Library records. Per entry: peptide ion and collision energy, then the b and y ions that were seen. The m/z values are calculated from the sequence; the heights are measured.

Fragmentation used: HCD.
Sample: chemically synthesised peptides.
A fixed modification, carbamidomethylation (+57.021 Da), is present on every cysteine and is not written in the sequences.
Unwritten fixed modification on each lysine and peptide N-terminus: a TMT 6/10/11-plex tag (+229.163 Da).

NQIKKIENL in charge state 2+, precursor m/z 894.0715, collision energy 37
344.213 470 b1
472.272 549 b2
585.356 340 b3
601.897 100 y6²⁺
650.439 959 b5²⁺
706.981 859 b6²⁺
722.469 200 y8²⁺
771.503 929 b7²⁺
828.524 999 b8²⁺
845.529 200 y5
942.614 320 b4
1202.787 300 y6
1315.871 120 y7

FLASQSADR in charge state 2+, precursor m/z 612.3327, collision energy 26
175.119 999 y1
377.239 300 b1
448.215 30 y4
490.323 240 b2
561.360 210 b3
576.274 30 y5
648.392 90 b4
663.306 140 y6
734.343 280 y7
776.450 130 b5
847.427 360 y8
863.482 90 b6
934.520 130 b7
1049.547 959 b8

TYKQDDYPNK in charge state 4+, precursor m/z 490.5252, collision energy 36
294.189 270 y3²⁺
376.276 340 y1
426.273 180 b3²⁺
494.281 40 b2
547.816 140 b5²⁺
587.371 519 y3
605.329 999 b6²⁺
686.861 120 b7²⁺
750.435 20 y4

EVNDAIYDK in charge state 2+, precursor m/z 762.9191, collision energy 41
359.213 729 b1
376.276 699 y1
458.281 190 b2
491.303 180 y2
572.324 140 b3
654.366 280 y3
687.351 999 b4
758.388 460 b5
767.450 90 y4
838.487 130 y5
871.472 160 b6
953.514 20 y6
1034.536 30 b7
1067.557 30 y7
1149.562 50 b8
1166.625 30 y8

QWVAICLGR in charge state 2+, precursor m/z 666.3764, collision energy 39
175.119 480 y1
232.140 110 y2
345.224 110 y3
358.229 999 b1
505.255 150 y4
544.308 460 b2
618.339 90 y5
643.377 500 b3
689.376 310 y6
714.414 709 b4
788.445 280 y7
827.498 320 b5
974.524 390 y8
987.528 110 b6
1100.612 20 b7

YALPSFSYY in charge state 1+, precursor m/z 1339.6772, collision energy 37
345.145 20 y2
393.234 569 b1
464.271 999 b2
577.355 400 b3
674.407 10 b4
761.440 50 b5
763.330 10 y6
908.508 20 b6
995.540 20 b7

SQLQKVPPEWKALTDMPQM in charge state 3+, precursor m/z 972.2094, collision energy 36
150.058 10 y1
278.117 70 y2
317.202 50 b1
375.170 400 y3
445.261 90 b2
506.210 40 y4
522.334 799 b5²⁺
571.869 999 b6²⁺
620.395 30 b7²⁺
686.403 90 b4
733.443 60 b9²⁺
886.949 20 y13²⁺
1005.111 50 b11²⁺
1040.630 40 b12²⁺
1043.661 160 b5
1097.172 40 b13²⁺
1142.730 210 b6
1147.696 10 b14²⁺
1205.209 160 b15²⁺
1270.729 30 b16²⁺

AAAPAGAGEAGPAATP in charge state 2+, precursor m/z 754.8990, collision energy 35
116.071 290 y1
217.118 340 y2
301.207 110 b1
372.244 270 b2
443.282 999 b3
456.245 40 y5
513.267 20 y6
540.334 40 b4
611.371 370 b5
668.393 390 b6
739.430 729 b7
796.451 300 b8
925.494 739 b9
996.531 679 b10
1053.553 959 b11
1150.605 10 b12
1221.642 110 b13
1292.680 50 b14